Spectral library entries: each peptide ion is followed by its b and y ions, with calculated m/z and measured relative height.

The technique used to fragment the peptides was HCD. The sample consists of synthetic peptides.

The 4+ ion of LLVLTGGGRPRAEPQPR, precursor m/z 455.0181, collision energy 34
175.119 3 y1+
227.175 13 b2+
272.172 2 y2+
326.244 1 b3+
400.230 1 y3+
407.558 1 y11+++
426.566 3 y12+++
427.236 1 y7++
460.248 16 y13+++
475.762 3 y8++
497.283 11 y4+
497.943 45 y14+++
530.966 100 y15+++
548.318 1 b16+++
553.812 1 y9++
568.660 28 y16+++
582.323 1 y10++
610.834 2 y11++
626.326 1 y5+
639.345 11 y12++
689.869 31 y13++
697.363 1 y6+
709.417 1 b14++
746.411 12 y14++
795.945 1 y15++
950.517 1 y8+

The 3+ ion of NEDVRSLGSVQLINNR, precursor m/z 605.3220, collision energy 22
175.119 21 y1+
244.093 25 b2+
289.162 9 y2+
315.190 8 y5++
379.219 24 y6++
403.205 52 y3+
428.754 12 y7++
458.188 10 b4+
479.733 15 b9++
516.289 90 y4+
529.267 30 b10++
593.297 100 b11++
629.373 84 y5+
649.839 50 b12++
706.381 19 b13++
728.423 13 y13++
757.432 72 y6+
763.402 25 b14++
785.937 48 y14++
814.405 19 b7+
958.459 27 b9+
1057.527 21 b10+
1185.586 12 b11+

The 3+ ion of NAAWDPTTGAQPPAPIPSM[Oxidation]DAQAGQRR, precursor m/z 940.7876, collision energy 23
175.119 2 y1+
186.087 25 b2+
257.124 30 b3+
443.204 9 b4+
558.231 14 b5+
616.794 22 y11++
721.862 8 y13++
786.433 3 y7+
805.907 3 y15++
854.433 74 y16++
857.379 5 b8+
914.400 2 b9+
918.463 12 y17++
953.981 7 y18++
982.492 17 y19++
985.437 4 b10+
1033.016 9 y20++
1083.540 5 y21++
1113.496 9 b11+
1132.066 100 y22++
1189.579 47 y23++
1282.619 36 y24++
1318.138 11 y25++
1353.656 2 y26++

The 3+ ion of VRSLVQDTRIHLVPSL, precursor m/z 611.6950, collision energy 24
110.071 1 imm H
132.102 1 y1+
219.134 2 y2+
316.187 49 y3+
415.255 2 y4+
518.319 3 y9++
528.301 1 b9++
584.844 1 b10++
653.373 5 b11++
709.915 10 b12++
759.449 100 b13++
798.447 4 b7+
851.492 1 b15++

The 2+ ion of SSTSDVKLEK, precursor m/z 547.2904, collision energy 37
147.113 97 y1+
175.071 66 b2+
276.155 20 y2+
389.239 43 y3+
409.735 25 y7++
460.258 20 y8++
503.774 19 y9++
517.334 37 y4+
616.403 50 y5+
731.430 38 y6+
818.462 100 y7+
919.509 57 y8+

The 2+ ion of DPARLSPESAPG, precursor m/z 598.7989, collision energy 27
173.092 100 y2+
213.087 1 b2+
244.129 4 y3+
284.124 1 b3+
320.674 1 b6++
331.161 1 y4+
369.201 1 b7++
433.722 2 b8++
440.225 1 b4+
477.238 6 b9++
512.757 5 b10++
553.309 1 b5+
557.257 3 y6+
561.283 1 b11++
640.341 8 b6+
644.289 1 y7+
866.437 4 b8+
913.474 1 y9+
953.469 7 b9+
984.511 1 y10+
1024.506 74 b10+

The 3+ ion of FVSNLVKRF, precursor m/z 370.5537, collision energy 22
166.086 1 y1+
247.144 5 b2+
322.187 2 y2+
331.721 2 y5++
388.742 3 y6++
432.259 100 y7++
448.219 1 b4+
450.282 6 y3+
472.787 3 b8++
481.793 59 y8++
549.351 6 y4+
561.303 1 b5+
662.435 3 y5+
776.478 1 y6+
863.510 1 y7+

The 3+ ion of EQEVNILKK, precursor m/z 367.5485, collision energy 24
138.108 1 y2++
147.113 32 y1+
194.650 6 y3++
251.192 17 y4++
258.108 7 b2+
275.208 40 y2+
308.213 79 y5++
357.747 85 y6++
387.151 5 b3+
388.292 100 y3+
422.269 68 y7++
486.219 3 b4+
486.298 6 y8++
501.376 47 y4+
600.262 3 b5+
615.419 61 y5+
714.487 7 y6+

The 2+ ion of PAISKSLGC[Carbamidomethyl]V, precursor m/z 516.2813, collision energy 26
118.086 5 y1+
169.097 90 b2+
278.117 13 y2+
282.181 23 b3+
335.138 9 y3+
349.216 1 b7++
369.213 6 b4+
377.727 1 b8++
432.236 2 y8++
448.222 3 y4+
457.742 27 b9++
497.308 5 b5+
535.254 7 y5+
584.340 3 b6+
663.349 13 y6+
697.424 9 b7+
750.381 74 y7+
754.446 9 b8+
863.466 100 y8+
914.476 8 b9+
934.503 55 y9+

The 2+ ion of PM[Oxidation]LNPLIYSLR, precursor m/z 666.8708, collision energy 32
175.119 31 y1+
245.095 74 b2+
288.203 5 y2+
358.180 20 b3+
375.235 6 y3+
431.263 8 y7++
472.222 25 b4+
538.298 23 y4+
651.382 15 y5+
682.359 5 b6+
795.443 5 b7+
861.519 100 y7+
958.507 7 b8+
975.562 38 y8+
1088.646 43 y9+
1235.682 5 y10+

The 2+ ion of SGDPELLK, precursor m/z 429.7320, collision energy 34
145.061 60 b2+
147.113 31 y1+
260.088 34 b3+
260.197 16 y2+
300.192 38 y5++
357.705 4 y6++
373.281 22 y3+
502.324 11 y4+
599.376 100 y5+
714.403 14 y6+
771.425 18 y7+